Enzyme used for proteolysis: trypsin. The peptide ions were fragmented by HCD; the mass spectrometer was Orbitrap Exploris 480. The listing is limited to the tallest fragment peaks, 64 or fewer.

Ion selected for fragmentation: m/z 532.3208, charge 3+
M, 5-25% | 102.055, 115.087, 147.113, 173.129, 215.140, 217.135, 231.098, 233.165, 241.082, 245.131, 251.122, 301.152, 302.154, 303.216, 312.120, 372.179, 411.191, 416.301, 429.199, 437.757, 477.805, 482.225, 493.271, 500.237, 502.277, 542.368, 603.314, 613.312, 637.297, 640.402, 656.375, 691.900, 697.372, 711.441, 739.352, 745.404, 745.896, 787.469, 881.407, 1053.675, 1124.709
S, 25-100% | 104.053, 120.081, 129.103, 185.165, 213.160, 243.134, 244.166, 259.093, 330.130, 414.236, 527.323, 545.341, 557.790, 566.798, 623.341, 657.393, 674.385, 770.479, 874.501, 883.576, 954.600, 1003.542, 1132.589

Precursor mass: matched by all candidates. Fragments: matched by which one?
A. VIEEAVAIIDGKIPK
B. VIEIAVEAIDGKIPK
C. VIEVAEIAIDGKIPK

Answer: A (VIEEAVAIIDGKIPK).

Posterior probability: 99%
Interpreted peaks: 147.113: y1 +K | 244.166: y2 +P | 542.368: y5 +GKI | 657.393: y6 +D | 770.479: y7 +I | 954.600: y9 +AI | 477.805: y9++ | 1053.675: y10 +V | 1124.709: y11 +A | 691.900: y13++ +EE | 213.160: b2 +VI | 129.103: y1-H2O | 623.341: b6-H2O | 185.165: a2 | 301.152: internal DGK | 312.120: internal EEA-H2O | 330.130: internal EEA | 372.179: internal IEE | 414.236: internal IDGK | 429.199: internal EEAV | 102.055: imm. E
Probably mixed in: MFKTEPFIEESIEEIRK, 4+, precursor 532.28. Ions: 303.216: y2 | 416.301: y3 | 545.341: y4 | 674.385: y5 | 787.469: y6 | 874.501: y7 | 1003.542: y8 | 1132.589: y9